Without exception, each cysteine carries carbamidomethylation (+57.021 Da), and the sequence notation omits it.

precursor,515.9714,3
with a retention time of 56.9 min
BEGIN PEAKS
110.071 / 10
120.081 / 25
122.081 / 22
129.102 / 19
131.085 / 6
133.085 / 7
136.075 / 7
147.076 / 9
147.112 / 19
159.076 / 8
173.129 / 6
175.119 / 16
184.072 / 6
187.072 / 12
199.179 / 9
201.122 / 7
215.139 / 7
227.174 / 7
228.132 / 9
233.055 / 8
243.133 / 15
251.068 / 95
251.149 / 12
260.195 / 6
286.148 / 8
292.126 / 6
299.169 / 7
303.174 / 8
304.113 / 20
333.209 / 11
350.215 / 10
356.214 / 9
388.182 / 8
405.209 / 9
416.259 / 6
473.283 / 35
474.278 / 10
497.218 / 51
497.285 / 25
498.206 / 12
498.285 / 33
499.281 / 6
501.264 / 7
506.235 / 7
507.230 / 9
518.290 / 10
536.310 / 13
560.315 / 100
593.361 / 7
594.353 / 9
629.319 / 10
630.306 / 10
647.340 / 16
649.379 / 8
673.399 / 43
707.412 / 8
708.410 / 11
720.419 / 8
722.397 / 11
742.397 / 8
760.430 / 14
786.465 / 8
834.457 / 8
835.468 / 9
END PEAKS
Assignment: QYILELLISGLQR 99%
Calculated mass: 1544.8926 Da | Precursor error: -0.2 ppm | Cleavages seen: 11 of 12 | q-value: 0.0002 | Neutral mass: 1544.892 Da | Residues the ladder does not order: Q1-Y2
Assignments: 175.119 is y1, 303.174 is y2, 416.259 is y3, 473.283 is y4, 560.315 is y5, 673.399 is y6, 292.126 is b2, 405.209 is b3, 518.290 is b4, 647.340 is b5, 760.430 is b6, 286.148 is y2-NH3, 388.182 is b3-NH3, 501.264 is b4-NH3, 629.319 is b5-H2O, 630.306 is b5-NH3, 299.169 is internal GLQ, 136.075 is Imm-Y

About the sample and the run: organism=Pocillopora acuta. Sample details: material: whole larvae (pool of 10); time: planula larva. The proteins underwent trypsin digestion. Fragmentation: HCD; instrument: Q Exactive HF.